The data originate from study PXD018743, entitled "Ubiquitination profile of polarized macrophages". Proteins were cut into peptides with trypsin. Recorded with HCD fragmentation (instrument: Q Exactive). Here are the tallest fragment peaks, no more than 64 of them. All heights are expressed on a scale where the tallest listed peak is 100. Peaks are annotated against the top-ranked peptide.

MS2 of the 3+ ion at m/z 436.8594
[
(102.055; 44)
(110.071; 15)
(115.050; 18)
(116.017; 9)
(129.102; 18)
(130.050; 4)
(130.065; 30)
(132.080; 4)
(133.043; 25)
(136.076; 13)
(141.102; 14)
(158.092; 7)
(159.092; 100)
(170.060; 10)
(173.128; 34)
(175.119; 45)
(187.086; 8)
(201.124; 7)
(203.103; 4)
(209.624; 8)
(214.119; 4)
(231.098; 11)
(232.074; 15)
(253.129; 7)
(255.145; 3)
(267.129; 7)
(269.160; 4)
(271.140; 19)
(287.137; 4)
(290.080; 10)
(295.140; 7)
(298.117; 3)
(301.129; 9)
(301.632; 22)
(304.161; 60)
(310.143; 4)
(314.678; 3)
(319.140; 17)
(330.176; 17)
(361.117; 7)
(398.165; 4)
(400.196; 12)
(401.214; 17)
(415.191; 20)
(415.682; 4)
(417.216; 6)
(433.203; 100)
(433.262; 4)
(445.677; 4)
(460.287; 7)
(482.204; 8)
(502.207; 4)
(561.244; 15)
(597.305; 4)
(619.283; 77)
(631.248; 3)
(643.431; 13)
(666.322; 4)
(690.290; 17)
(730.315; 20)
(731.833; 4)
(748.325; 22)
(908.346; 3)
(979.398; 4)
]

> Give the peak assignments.
- imm E, 102.055
- imm C(cam), 133.043
- y1-NH3, 158.092
- imm W, 159.092
- y1, 175.119
- AC[Carbamidomethyl] internal, 232.074
- y2-NH3, 287.137
- C[Carbamidomethyl]E internal, 290.080
- y4-NH3²⁺, 301.632
- y2, 304.161
- y4²⁺, 310.143
- b2, 330.176
- AC[Carbamidomethyl]E internal, 361.117
- b3, 401.214
- y3-H2O, 415.191
- y3, 433.203
- y6-H2O²⁺, 445.677
- b4, 561.244
- y4, 619.283
- b5, 690.290
- y5-H2O, 730.315
- y5, 748.325
- y7, 979.398

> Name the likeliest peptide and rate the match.
SK[GG]AC[Carbamidomethyl]EWEER [99%]

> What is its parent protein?
PHD finger protein 11A (Phf11a, Q8BVM9), residues 224 to 232 (not unique: other genes encoding it, 5).

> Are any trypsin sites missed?
Missed cleavages: none.

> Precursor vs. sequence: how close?
The error is -0.1 ppm relative to the theoretical m/z of 436.8594.

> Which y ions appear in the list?
y1, y2, y3, y4, y5 and y7.